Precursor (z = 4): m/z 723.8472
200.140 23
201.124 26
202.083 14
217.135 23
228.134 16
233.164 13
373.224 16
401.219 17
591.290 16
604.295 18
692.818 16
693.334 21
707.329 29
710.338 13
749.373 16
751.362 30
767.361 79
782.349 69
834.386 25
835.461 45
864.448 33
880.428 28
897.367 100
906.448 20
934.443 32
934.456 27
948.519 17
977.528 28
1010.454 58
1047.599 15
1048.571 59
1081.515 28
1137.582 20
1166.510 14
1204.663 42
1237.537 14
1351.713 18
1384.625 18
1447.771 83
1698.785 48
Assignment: GAHAGQGLGNAFLSNIFAC(+57.02)DAIFHM(+15.99)TR (fairly high)
Formula: C126H190N38O37S2
Error: +0.0 ppm
Intensity explained: 19%
Explained peaks: y11^2+ (692.818) | y5 (707.329) | b9 (749.373) | y15^2+ (906.448) | b11 (934.443) | b12 (1081.515) | y9 (1166.510) | y10 (1237.537) | y11 (1384.625) | y14 (1698.785)

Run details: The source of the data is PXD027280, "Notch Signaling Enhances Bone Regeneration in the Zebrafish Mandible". The sample analysed here came from Danio rerio. Experimental condition: material: regenerating mandible tissue. Enzymatic digestion was performed using trypsin. The instrument was Q Exactive HF. Multiply charged fragments may be listed at their singly charged m/z, since the data were charge-deconvoluted.